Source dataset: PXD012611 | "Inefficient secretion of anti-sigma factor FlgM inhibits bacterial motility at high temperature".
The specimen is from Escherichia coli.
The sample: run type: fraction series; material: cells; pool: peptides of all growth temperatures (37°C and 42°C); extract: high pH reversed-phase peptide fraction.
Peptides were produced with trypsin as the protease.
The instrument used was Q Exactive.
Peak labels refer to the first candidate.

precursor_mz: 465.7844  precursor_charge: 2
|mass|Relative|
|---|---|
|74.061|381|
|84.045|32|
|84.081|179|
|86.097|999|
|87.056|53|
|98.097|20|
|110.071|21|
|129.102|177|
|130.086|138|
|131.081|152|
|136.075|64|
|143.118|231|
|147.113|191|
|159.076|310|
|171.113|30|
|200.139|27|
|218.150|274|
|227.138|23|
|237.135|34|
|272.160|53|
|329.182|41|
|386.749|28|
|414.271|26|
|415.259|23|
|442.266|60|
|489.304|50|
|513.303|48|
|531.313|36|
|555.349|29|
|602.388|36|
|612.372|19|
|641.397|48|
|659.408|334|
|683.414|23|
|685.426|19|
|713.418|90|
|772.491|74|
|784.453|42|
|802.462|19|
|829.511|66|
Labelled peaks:
y1	147.113
y5	489.304
y6	602.388
b3	329.182
b4	442.266
b5	555.349
b8	784.453
y1-H2O	129.102
y1-NH3	130.086
a4	414.271
immonium T	74.061
immonium Q-NH3	84.045
immonium K-NH3	84.081
immonium L/I	86.097
Plausible peptides: {"LQSLLTAGK": 0.85, "LSQLLTAGK": 0.05}
Mods: none; Elemental formula: C41H75N11O13; Calculated mass: 929.5546 Da; Precursor mass error: -0.4 ppm; Matched intensity: 53%; Bonds covered: 4 of 8; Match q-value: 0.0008; Order taken from the database: L1-S3, T6-G8